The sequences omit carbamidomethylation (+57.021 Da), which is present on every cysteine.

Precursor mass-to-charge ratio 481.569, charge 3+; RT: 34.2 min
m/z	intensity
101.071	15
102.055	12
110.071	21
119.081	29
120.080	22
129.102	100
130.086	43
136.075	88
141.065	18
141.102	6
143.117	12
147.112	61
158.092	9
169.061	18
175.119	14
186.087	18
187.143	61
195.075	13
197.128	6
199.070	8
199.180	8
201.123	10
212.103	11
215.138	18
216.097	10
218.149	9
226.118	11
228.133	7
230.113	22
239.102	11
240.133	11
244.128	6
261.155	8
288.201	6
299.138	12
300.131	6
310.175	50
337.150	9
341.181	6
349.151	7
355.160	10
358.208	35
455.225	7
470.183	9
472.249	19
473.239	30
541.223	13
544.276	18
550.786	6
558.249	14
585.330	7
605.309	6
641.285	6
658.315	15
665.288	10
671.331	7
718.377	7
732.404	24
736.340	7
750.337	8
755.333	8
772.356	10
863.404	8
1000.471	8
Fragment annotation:
147.112,y1 +K
310.175,y2 +Y
473.239,y3 +Y
544.276,y4 +A
658.315,y5 +N
772.356,y6 +N
1000.471,y8 +DI
186.087,b2 +AN
558.249,b5 +EKD
671.331,b6 +I
129.102,y1-H2O
130.086,y1-NH3
455.225,y3-H2O
641.285,y5-NH3
755.333,y6-NH3
169.061,b2-NH3
541.223,b5-NH3
158.092,a2
300.131,internal NNA
349.151,internal NAY
102.055,immonium E
136.075,immonium Y
Peptide: ANEKDINNAYYK - secure, 99%
Mods: none
Calculated mass: 1441.6838 Da
Intensity explained: 50%
Cleavages seen: 9 of 11
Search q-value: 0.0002

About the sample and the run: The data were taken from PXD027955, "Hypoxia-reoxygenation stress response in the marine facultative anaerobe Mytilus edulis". The sample under study is from Mytilus edulis. Recorded for this sample: material: digestive gland mitochondria; extract: phosphoprotein enrichment; treatment: hypoxia-reoxygenation (10 min anoxia, 15 min reoxygenation). Digestion was done with trypsin. Note that the instrument was Q Exactive.